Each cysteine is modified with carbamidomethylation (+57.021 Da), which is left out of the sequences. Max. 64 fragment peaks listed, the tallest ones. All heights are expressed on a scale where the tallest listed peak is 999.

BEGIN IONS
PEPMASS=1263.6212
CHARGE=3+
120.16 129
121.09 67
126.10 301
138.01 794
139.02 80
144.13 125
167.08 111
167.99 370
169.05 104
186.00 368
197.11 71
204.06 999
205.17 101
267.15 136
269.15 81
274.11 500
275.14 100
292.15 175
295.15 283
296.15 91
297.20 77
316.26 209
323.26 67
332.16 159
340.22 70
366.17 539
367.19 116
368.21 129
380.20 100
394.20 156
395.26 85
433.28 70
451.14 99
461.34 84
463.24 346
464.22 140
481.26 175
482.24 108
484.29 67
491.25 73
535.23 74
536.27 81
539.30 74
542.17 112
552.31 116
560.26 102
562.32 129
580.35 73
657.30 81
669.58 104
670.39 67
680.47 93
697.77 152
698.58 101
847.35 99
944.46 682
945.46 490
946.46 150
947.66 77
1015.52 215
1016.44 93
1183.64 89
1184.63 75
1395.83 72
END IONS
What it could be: no reliable match
Neutral mass: 3787.842 Da

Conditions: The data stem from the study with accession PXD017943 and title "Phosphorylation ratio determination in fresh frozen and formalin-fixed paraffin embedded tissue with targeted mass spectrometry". Taxon: Homo sapiens. Conditions of this sample: material: fresh frozen brain tissue; clinical group: normal brain. Run on Orbitrap Fusion Lumos. Expect fragment mass errors of up to 0.5 m/z.